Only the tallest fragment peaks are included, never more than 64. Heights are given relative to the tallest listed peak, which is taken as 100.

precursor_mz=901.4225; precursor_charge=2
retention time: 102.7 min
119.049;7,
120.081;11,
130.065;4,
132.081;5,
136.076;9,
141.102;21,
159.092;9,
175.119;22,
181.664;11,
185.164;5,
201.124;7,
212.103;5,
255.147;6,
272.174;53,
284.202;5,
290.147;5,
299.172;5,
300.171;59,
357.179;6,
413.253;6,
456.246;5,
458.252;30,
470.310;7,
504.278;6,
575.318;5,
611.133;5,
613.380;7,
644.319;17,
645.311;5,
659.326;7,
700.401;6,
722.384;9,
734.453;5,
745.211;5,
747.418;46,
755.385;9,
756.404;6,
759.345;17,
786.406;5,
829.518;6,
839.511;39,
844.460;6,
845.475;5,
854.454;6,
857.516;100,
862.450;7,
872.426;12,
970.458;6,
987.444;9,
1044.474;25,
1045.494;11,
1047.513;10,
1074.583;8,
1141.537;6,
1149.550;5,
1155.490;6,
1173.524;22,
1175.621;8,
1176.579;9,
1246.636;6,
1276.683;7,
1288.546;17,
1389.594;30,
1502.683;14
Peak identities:
immonium W	159.092
y(1)	175.119
y(2)-NH3	255.147
y(2)	272.174
b(2)	300.171
b(3)	413.253
y(3)	458.252
y(5)	644.319
y(6)	759.345
y(7)	872.426
y(8)	987.444
y(9)	1044.474
y(10)-H2O	1155.490
y(10)	1173.524
y(11)	1288.546
y(12)	1389.594
y(13)	1502.683
Peptide matches:
#1 LWLTDEGDIDADWPR (secure, 99%)
Matched intensity: 42%
Bonds covered: 12 of 14
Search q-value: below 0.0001
Protein's organism: Mycobacterium tuberculosis
Measured neutral mass: 1800.830 Da

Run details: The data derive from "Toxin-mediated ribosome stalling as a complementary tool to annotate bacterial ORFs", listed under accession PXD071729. The sample was sourced from Mycobacterium tuberculosis H37Rv. Digested with trypsin. The instrument used was Orbitrap Eclipse.